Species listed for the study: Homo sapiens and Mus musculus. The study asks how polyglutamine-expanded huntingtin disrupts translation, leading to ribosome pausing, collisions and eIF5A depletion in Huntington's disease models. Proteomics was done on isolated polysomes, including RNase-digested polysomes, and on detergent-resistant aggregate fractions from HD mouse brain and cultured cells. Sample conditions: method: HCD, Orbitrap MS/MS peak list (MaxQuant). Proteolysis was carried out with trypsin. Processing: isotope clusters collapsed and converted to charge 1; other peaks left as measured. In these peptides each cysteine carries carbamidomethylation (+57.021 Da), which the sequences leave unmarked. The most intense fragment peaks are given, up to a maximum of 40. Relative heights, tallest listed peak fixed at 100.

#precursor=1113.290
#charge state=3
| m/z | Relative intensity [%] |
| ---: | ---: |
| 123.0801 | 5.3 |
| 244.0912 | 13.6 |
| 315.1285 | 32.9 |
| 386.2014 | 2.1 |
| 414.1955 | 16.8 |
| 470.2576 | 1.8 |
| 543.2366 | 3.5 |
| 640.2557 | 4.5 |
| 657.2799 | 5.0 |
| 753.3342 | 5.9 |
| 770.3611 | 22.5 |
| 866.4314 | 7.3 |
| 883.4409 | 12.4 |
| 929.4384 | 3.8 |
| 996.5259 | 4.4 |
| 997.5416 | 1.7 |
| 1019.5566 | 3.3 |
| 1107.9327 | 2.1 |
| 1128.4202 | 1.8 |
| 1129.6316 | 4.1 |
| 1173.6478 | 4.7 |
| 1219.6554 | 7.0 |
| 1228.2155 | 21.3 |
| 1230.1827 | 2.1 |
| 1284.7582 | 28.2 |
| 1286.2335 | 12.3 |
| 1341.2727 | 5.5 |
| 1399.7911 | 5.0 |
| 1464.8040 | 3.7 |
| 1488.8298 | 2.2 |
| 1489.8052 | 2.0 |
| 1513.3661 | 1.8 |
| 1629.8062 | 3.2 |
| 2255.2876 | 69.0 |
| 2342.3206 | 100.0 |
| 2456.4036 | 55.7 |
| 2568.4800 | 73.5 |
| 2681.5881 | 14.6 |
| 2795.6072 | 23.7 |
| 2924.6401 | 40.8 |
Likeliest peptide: DQAVENILLSPLVVASSLGLVSLGGKATTASQAK
Estimated probability: 0.90
Alternative assignments: none close
Modifications: none; Calculated mass: 3336.8504 Da; Matched intensity: 83%; Organism: Mus musculus; Precursor neutral mass: 3336.848 Da
Matched peaks: y25 = 2342.3206; y27 = 2568.4800; y24 = 2255.2876; y30 = 2924.6401; b3 = 315.1285; y27²⁺ = 1284.7582; y29 = 2795.6072; b7 = 770.3611; y26²⁺ = 1228.2155; b4 = 414.1955; y28 = 2681.5881; b2 = 244.0912; b8 = 883.4409; b8-NH3 = 866.4314; y13 = 1219.6554; b7-NH3 = 753.3342; y28²⁺ = 1341.2727; b6 = 657.2799; b6-NH3 = 640.2557; b9 = 996.5259; b5 = 543.2366; y11 = 1019.5566; y16 = 1488.8298; a4 = 386.2014; internal ENIL = 470.2576